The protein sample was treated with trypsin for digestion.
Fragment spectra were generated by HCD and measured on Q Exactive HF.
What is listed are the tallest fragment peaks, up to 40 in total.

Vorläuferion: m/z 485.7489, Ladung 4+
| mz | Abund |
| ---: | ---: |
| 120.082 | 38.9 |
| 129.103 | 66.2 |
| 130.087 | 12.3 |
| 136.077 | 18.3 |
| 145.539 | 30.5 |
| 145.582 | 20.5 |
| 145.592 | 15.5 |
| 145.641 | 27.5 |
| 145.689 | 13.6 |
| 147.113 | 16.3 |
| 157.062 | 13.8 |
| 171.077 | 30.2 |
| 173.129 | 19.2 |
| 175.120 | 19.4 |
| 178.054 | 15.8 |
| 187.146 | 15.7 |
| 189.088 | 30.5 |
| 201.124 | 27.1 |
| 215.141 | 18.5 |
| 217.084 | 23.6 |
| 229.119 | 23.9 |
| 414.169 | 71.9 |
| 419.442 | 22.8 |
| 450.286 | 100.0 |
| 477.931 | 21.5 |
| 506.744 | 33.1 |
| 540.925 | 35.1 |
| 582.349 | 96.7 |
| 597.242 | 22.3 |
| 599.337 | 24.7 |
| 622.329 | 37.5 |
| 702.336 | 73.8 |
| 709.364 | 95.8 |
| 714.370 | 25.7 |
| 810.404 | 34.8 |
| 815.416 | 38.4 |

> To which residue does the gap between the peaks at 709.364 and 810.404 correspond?
Taking the difference yields 101.040, in agreement with threonine (T), residue mass 101.048.

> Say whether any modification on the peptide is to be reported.
No, none.

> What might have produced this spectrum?
1. TDLEKDIISDTSGDFRK [99%]

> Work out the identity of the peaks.
120.082 is imm(F) | 129.103 is y_1-H2O | 130.087 is y_1-NH3 | 147.113 is y_1 | 173.129 is internal-IS-CO | 189.088 is a_2 | 201.124 is internal-IS | 217.084 is b_2 | 229.119 is internal-DL | 450.286 is y_3 | 506.744 is y_9^2 | 622.329 is y_5 | 702.336 is b_6 | 709.364 is y_6 | 810.404 is y_7 | 815.416 is b_7

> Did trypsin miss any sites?
Yes; the enzyme missed 2, after K5 and R16.

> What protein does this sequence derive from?
Annexin A2 (ANXA2, P07355), residues 153 to 169; it is shared, with other genes numbering 1.